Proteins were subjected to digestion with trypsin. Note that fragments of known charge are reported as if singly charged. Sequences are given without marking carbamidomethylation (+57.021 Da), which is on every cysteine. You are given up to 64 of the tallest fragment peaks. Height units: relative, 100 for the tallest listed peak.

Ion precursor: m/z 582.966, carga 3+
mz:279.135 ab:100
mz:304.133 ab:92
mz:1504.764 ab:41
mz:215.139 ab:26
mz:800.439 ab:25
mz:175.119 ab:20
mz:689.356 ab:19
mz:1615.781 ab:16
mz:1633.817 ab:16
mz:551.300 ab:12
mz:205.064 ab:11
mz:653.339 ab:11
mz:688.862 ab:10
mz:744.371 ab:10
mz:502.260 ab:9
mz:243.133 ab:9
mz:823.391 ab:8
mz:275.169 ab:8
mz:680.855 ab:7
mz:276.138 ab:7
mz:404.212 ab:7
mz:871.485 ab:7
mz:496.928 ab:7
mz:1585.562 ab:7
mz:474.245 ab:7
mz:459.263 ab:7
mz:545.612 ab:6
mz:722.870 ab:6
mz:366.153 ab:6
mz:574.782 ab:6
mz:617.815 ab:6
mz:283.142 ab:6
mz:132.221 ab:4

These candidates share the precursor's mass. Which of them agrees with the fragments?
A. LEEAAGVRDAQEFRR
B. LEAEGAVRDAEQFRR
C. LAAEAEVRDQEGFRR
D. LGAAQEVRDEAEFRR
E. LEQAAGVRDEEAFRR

The answer is LEQAAGVRDEEAFRR, option E. Ion types: b and y; matched: 4 for A, 4 for B, 2 for C, 3 for D and 9 for E.

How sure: 0.99
Ion assignments:
175.119 → y1
215.139 → a2
243.133 → b2
275.169 → y4 2+
404.212 → y6 2+
502.260 → y13 3+
617.815 → y10 2+
653.339 → y11 2+
688.862 → y12 2+
744.371 → y13-NH3 2+
1504.764 → y13
1615.781 → y14-H2O
1633.817 → y14